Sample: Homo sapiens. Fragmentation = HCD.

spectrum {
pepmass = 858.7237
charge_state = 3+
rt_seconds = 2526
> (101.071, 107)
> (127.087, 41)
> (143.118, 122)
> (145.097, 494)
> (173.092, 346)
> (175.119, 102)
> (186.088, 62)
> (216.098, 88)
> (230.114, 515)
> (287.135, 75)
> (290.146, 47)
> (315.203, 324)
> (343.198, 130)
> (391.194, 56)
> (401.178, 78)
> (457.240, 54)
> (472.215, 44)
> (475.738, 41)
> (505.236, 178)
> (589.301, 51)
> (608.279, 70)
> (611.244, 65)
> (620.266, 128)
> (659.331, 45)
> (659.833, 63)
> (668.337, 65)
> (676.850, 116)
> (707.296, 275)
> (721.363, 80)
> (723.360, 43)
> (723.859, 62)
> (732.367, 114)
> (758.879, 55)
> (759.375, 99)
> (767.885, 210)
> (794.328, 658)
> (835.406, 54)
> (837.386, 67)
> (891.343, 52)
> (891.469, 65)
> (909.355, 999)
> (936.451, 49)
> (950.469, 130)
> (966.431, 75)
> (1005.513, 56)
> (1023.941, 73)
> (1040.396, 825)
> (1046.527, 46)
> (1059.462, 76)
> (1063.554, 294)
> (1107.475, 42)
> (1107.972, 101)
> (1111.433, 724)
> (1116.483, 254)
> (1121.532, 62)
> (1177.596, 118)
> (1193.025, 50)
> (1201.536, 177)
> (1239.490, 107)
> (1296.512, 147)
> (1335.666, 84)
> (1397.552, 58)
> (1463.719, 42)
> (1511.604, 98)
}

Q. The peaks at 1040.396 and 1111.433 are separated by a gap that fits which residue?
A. Here the gap is 71.037, a match for alanine (A) with its residue mass of 71.037.

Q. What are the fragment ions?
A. y1 175.12; y3 391.19; y4 505.24; y5 620.27; y6 707.30; y7 794.33; y8 909.36; y9 1040.40; y10 1111.43; y11 1239.49; y12 1296.51; y13 1397.55; y14 1511.60; y18++ 966.43; y19++ 1023.94; y20++ 1059.46; y21++ 1116.48; y23++ 1201.54; b2 173.09; b3 230.11; b4 343.20; b5 457.24; b9 837.39; b10 950.47; b10++ 475.74; b11 1063.55; b12 1177.60; b12++ 589.30; b14 1335.67; b14++ 668.34; b15 1463.72; b15++ 732.37; b16++ 767.89; y2-NH3 287.14; y8-H2O 891.34; y11-H2O++ 611.24; y21-H2O++ 1107.48; y21-NH3++ 1107.97; y23-NH3++ 1193.03; b11-NH3 1046.53; b14-H2O++ 659.33; b15-H2O++ 723.36; b15-NH3++ 723.86; b16-H2O++ 758.88; b16-NH3++ 759.38; a2 145.10; a4 315.20; int. NA 186.09; int. NT 216.10; int. NTGQ 401.18; immonium Q 101.07; b14-H2O++ isotope 659.83

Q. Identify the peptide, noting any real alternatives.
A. TAGINADGHLINTGQAMDSSDNSER
Probability: 99%

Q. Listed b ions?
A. b2, b3, b4, b5, b9, b10, b11, b12, b14, b15 and b16.